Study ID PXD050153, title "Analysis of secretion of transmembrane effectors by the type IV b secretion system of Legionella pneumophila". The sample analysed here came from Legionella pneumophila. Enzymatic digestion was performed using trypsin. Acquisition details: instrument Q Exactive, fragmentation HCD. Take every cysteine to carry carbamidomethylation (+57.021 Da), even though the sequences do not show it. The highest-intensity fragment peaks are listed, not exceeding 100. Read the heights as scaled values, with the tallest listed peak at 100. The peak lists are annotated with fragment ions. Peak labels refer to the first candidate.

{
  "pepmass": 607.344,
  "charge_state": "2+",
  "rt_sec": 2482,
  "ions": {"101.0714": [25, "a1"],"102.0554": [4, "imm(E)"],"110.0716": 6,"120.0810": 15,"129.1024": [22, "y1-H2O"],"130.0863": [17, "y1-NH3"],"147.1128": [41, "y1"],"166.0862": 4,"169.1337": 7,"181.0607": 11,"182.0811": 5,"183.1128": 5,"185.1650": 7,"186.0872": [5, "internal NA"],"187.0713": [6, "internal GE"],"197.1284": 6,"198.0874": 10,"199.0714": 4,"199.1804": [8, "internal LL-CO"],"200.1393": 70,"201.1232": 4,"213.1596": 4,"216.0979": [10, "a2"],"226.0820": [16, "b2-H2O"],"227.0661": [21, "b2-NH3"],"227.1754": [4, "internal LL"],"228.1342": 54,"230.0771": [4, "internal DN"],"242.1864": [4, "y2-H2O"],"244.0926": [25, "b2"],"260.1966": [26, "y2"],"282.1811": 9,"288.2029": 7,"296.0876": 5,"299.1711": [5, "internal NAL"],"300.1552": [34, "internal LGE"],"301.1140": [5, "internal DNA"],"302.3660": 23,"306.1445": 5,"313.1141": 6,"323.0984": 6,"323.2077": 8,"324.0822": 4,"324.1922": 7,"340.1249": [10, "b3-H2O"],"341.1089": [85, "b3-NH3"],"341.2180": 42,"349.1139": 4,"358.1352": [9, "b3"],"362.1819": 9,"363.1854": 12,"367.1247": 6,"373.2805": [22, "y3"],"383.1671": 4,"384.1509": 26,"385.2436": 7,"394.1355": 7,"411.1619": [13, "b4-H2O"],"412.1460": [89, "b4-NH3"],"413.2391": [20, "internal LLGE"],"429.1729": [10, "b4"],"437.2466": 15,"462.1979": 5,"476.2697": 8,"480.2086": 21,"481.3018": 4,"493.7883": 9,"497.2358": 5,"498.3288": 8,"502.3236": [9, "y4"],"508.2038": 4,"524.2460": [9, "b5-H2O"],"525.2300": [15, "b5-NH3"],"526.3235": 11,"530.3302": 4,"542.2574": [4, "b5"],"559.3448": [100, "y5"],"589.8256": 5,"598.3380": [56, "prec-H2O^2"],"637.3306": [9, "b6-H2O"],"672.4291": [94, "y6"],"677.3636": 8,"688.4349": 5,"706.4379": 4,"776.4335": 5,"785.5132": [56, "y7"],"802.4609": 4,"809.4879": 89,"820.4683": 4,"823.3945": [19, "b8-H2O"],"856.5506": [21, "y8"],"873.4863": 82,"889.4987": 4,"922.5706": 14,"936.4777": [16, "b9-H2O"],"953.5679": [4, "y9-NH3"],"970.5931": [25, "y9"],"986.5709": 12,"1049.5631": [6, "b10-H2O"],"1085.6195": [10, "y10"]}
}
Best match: QDNALLGELLK
Match probability: 99%
Elemental formula: C53H92N14O18; Share of listed intensity explained: 57%; Cleavages seen: 10 of 10; From protein: ATP-dependent zinc metalloprotease FtsH (ftsH, A0AAN5T7W4); Location: 77-87